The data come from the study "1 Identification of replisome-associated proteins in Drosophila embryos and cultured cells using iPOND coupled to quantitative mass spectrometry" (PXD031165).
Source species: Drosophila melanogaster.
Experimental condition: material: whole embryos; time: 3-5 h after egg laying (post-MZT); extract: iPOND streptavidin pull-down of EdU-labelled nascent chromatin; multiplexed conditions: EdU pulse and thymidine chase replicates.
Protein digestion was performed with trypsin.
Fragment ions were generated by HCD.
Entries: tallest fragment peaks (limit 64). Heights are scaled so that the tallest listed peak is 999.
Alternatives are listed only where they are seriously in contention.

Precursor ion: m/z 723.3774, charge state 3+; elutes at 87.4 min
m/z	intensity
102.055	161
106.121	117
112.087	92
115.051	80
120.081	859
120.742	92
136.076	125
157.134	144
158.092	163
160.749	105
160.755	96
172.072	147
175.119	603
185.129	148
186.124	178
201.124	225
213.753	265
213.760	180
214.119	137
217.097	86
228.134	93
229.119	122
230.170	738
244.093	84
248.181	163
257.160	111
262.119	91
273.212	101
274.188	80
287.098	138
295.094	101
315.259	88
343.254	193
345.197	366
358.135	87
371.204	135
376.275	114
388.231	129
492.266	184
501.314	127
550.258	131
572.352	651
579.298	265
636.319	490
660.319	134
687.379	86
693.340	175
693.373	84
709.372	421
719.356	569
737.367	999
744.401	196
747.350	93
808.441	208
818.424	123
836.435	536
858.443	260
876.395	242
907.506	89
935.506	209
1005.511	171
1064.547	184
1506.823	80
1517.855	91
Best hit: [TMT6plex]-DFSGTVVEVFNGDAINVR
Certainty: 99%
Molecular formula: C93[13C]4H151N24[15N]O31; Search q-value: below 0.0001
Matched peaks:
102.055	161	immonium E
106.121	117	unknown
112.087	92	immonium R-17
115.051	80	unknown
120.081	859	immonium F
120.742	92	unknown
136.076	125	unknown
157.134	144	int. AI-28
158.092	163	y1-17
160.749	105	unknown
160.755	96	unknown
172.072	147	int. NG
175.119	603	y1
185.129	148	int. AI
186.124	178	int. NV-28
201.124	225	int. TV
213.753	265	unknown
213.760	180	unknown
214.119	137	int. NV
217.097	86	unknown
228.134	93	int. IN
229.119	122	int. VE
230.170	738	cleaved tag
244.093	84	int. GDA
248.181	163	unknown
257.160	111	y2-17
262.119	91	int. FN
273.212	101	unknown
274.188	80	y2
287.098	138	int. NGD
295.094	101	unknown
315.259	88	unknown
343.254	193	unknown
345.197	366	b1
358.135	87	int. NGDA
371.204	135	y3-17
376.275	114	unknown
388.231	129	y3
492.266	184	b2
501.314	127	y4
550.258	131	unknown
572.352	651	y5
579.298	265	b3
636.319	490	b4
660.319	134	unknown
687.379	86	y6
693.340	175	unknown
693.373	84	unknown
709.372	421	a5
719.356	569	b5-18
737.367	999	b5
744.401	196	y7
747.350	93	unknown
808.441	208	a6
818.424	123	b6-18
836.435	536	b6
858.443	260	y8
876.395	242	unknown
907.506	89	a7
935.506	209	b7
1005.511	171	y9
1064.547	184	b8
1506.823	80	unknown
1517.855	91	unknown